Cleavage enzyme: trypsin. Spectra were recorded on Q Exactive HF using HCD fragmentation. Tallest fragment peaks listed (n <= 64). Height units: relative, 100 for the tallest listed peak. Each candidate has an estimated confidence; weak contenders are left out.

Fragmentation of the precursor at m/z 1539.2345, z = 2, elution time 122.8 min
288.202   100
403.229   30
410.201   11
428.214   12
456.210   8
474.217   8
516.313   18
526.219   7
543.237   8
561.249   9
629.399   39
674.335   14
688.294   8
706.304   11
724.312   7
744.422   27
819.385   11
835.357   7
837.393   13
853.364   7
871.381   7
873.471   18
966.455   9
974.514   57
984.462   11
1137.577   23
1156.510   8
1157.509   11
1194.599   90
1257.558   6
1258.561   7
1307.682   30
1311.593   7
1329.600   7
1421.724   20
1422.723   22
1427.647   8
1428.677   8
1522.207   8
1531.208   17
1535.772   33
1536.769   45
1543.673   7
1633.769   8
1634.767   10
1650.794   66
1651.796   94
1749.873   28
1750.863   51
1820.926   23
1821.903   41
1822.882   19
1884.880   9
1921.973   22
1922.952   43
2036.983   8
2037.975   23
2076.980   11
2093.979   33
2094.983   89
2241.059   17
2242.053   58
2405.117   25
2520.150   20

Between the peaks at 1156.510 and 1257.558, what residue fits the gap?
Gap 101.048: threonine (T), residue mass 101.048.

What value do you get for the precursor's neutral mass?
Result 3076.454 Da; calc: (m/z − 1.00728) × 2.

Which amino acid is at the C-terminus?
Arginine, written R.

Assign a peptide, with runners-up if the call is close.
{"ISTGSLDYFGDTAVDNNLGYTEDLLDLR": "probable"}

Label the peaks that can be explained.
288.202 y2
403.229 y3
428.214 b5-H2O
516.313 y4
629.399 y5
674.335 b7
744.422 y6
819.385 b8-H2O
837.393 b8
873.471 y7
966.455 b9-H2O
974.514 y8
984.462 b9
1137.577 y9
1156.510 b11
1157.509 b11 13C
1194.599 y10
1257.558 b12
1258.561 b12 13C
1307.682 y11
1421.724 y12
1422.723 y12 13C
1427.647 b14
1535.772 y13
1536.769 y13 13C
1633.769 y14-NH3
1634.767 y14-NH3 13C
1650.794 y14
1651.796 y14 13C
1749.873 y15
1750.863 y15 13C
1820.926 y16
1921.973 y17
2036.983 y18
2076.980 y19-NH3
2093.979 y19
2241.059 y20

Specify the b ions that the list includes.
b7, b8, b9, b11, b12 and b14.

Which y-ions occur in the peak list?
y2, y3, y4, y5, y6, y7, y8, y9, y10, y11, y12, y13, y14, y15, y16, y17, y18, y19 and y20.

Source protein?
Porin (JAZ07_23550, A0A9E4T8X6, Candidatus Thiodiazotropha), residues 84 to 111.

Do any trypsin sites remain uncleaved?
No site was missed.